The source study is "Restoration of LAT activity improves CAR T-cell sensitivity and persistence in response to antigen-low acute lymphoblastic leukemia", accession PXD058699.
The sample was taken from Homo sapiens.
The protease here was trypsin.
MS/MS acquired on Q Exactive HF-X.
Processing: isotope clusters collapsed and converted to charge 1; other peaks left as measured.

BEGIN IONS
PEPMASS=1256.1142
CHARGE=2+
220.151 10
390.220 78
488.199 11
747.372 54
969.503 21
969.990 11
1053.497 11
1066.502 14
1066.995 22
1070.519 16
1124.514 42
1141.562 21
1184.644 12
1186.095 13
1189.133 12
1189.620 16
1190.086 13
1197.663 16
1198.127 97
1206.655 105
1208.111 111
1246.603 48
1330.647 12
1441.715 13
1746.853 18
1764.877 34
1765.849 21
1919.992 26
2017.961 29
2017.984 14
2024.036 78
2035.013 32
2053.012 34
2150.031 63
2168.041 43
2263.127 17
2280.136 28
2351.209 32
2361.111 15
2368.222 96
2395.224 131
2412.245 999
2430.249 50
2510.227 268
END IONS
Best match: R[Label:13C(6)]GTS[Phospho]PR[Label:13C(6)]PPEGGLGYSQLGDDDLK[Label:2H(4)] [strong, 85%] / R[Label:13C(6)]GT[Phospho]SPR[Label:13C(6)]PPEGGLGYSQLGDDDLK[Label:2H(4)] [very weak, 5%]
The site of the modification is ambiguous.
Molecular formula: C90[13C]12H160[2H]4N31O40P
Calculated monoisotopic mass: 2510.2143 Da
Precursor error: -0.2 ppm
Explained intensity: 20%
Bond coverage: 8 of 22
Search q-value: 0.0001
Stretches of unproven order: R1-G2, T3-S4, P5-R6, P7-E9, G10-D19
Peak labels (best match): 1441.715 -> y14, 1764.877 -> y17, 2024.036 -> y19, 220.151 -> b2, 488.199 -> b4, 747.372 -> b6, 1070.519 -> b9, 2017.961 -> b19, 1066.995 -> b20(2+), 1124.514 -> b21(2+), 2361.111 -> b22, 1746.853 -> y17-H2O, 390.220 -> b4-H3PO4, 1053.497 -> b9-NH3, 1919.992 -> b19-H3PO4, 2035.013 -> b20-H3PO4, 2150.031 -> b21-H3PO4, 2263.127 -> b22-H3PO4